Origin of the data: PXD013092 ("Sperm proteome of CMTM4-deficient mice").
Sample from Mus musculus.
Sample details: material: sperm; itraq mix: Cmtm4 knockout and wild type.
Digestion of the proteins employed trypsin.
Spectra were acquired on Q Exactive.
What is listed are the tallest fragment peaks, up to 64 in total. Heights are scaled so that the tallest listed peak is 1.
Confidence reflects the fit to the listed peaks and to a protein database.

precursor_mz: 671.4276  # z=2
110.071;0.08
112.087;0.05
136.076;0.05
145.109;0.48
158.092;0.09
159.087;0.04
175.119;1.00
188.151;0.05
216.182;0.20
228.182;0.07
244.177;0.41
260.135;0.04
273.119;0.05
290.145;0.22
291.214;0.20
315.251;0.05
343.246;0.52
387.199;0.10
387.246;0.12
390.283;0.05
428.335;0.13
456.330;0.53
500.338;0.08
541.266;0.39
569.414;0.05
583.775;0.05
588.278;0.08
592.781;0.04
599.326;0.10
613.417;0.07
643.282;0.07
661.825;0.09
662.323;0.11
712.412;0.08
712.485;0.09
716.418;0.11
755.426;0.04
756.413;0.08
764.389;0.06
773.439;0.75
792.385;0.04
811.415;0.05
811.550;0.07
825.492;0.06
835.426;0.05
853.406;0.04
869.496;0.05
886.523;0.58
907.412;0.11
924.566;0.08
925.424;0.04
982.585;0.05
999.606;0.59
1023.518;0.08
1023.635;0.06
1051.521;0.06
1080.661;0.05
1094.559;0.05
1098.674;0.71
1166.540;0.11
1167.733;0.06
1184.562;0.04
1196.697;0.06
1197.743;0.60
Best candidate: (+144.10)-VVLIGGK(+144.10)PDR [0.99]
PTMs: an iTRAQ 4-plex tag on the N-terminus and an iTRAQ 4-plex tag on K7 | Molecular formula: C55[13C]6H108N16[15N]2O15 | Calculated mass: 1340.8384 Da | Error: +1.7 ppm | Protein match: Heterogeneous nuclear ribonucleoprotein K (Hnrnpk, P61979) | Location: 192-201 | Precursor neutral mass: 1340.841 Da | Stretches of unproven order: G6-K7
Peak assignments: 175.119 y1, 773.439 y6, 1098.674 y9, 999.606 y8, 886.523 y7, 456.330 b3, 343.246 b2, 145.109 whole tag, 244.177 b1, 290.145 y2, 216.182 a1, 428.335 a3, 387.246 int(GGK(+144.10)), 716.418 y5, 387.199 y3, 158.092 y1-NH3, 756.413 y6-NH3, 1167.733 b9, 273.119 y2-NH3, 315.251 a2, 112.087 R-NH3 immonium, 982.585 y8-NH3, 869.496 y7-NH3, 569.414 b4, 1080.661 y9-H2O, 755.426 y6-H2O